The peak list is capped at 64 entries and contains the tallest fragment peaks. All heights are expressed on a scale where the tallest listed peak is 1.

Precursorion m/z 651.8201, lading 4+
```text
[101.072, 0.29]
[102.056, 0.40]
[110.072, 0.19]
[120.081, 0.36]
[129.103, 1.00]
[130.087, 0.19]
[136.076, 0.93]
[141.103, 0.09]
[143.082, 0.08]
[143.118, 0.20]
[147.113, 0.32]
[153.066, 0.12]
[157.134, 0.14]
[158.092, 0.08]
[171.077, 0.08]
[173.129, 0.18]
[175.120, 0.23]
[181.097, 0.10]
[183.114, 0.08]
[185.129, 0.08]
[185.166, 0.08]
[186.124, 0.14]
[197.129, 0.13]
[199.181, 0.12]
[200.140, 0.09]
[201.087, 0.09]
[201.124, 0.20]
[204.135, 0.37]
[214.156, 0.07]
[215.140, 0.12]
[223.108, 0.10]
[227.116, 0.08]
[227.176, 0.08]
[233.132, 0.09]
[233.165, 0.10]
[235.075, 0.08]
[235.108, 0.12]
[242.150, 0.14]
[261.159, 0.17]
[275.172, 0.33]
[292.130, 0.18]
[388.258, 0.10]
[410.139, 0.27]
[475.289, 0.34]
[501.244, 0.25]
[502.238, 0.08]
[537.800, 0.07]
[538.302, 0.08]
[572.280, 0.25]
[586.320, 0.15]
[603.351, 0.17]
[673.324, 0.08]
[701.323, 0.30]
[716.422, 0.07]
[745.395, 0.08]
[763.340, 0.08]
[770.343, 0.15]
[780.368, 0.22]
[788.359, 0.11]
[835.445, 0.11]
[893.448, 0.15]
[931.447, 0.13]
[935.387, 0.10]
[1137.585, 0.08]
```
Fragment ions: 101.072 [immonium Q], 102.056 [immonium E], 129.103 [y1-H2O], 130.087 [y1-NH3], 136.076 [immonium Y], 147.113 [y1], 186.124 [y2-H2O], 204.135 [y2], 242.150 [int LAG], 275.172 [y3], 388.258 [y4], 475.289 [y5], 501.244 [b4], 572.280 [b5], 586.320 [y6-NH3], 603.351 [y6], 673.324 [a6], 701.323 [b6], 745.395 [y13-NH3²⁺], 770.343 [b7-H2O], 788.359 [b7], 835.445 [y14²⁺], 935.387 [b8], 1137.585 [y10]
Possible identities:
  [Carbamidomethyl]-SRAEAESM[Oxidation]YQIKYEELQSLAGK (uncertain, 40%)
  SRAE[Carbamidomethyl]AESM[Oxidation]YQIKYEELQSLAGK (outside chance, 30%)

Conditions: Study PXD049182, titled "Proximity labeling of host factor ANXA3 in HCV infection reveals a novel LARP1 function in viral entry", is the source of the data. The study looks for host proteins near annexin A3 (ANXA3) in hepatitis C virus-infected hepatoma cells, using BioID2 proximity labeling with SILAC quantification. ANXA3-BioID2 or BioID2-only cells, HCV-infected or uninfected, were biotin-labeled. Sample details: organism: Homo sapiens; hepatitis C virus; strain: Huh7.5; material: cell lysate streptavidin pull-down; extract: biotinylated proteins, streptavidin enrichment, in-gel trypsin digest. Cleaved with trypsin. MS instrument: Q Exactive | fragmentation: HCD.